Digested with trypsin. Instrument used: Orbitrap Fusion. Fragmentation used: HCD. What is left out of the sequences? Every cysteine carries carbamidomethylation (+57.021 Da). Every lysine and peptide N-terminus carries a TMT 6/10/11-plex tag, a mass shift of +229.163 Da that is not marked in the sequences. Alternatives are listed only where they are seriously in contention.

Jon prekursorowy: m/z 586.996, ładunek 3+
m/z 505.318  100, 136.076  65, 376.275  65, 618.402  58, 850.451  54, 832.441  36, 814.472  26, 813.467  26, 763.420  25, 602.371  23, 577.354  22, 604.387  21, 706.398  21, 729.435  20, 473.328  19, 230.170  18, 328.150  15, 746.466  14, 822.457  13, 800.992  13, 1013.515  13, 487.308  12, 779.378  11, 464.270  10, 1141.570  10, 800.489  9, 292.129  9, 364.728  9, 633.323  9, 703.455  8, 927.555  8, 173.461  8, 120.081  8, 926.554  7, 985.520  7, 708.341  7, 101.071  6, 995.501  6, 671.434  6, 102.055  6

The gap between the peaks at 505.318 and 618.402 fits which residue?
Gap of 113.084 observed, consistent with residue mass 113.084 for leucine or isoleucine (L/I).

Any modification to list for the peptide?
Modifications to report: none.

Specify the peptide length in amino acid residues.
A total of 11 residues.

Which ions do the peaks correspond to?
{"y1 +K": 376.275, "y2 +E": 505.318, "y3 +L": 618.402, "y4 +Q": 746.466, "b2 +FS": 464.270, "b3 +I": 577.354, "b4 +E": 706.398, "b5 +G": 763.420, "b6 +S": 850.451, "b7 +Y": 1013.515, "b8 +Q": 1141.570, "y2-H2O": 487.308, "y4-NH3": 729.435, "y4-H2O(2+)": 364.728, "b6-H2O": 832.441, "b7-H2O": 995.501, "a6": 822.457, "a7": 985.520, "int YQ": 292.129, "imm Q": 101.071, "imm E": 102.055, "imm F": 120.081, "imm Y": 136.076, "intact tag": 230.170}

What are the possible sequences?
FSIEGSYQLEK
Confidence in the match: 99%
Looks chimeric with: ILQDGGLQVVEK, charge 3, m/z 586.36; its peaks: y3 604.387, y4 703.455, b6 813.467, b7 926.554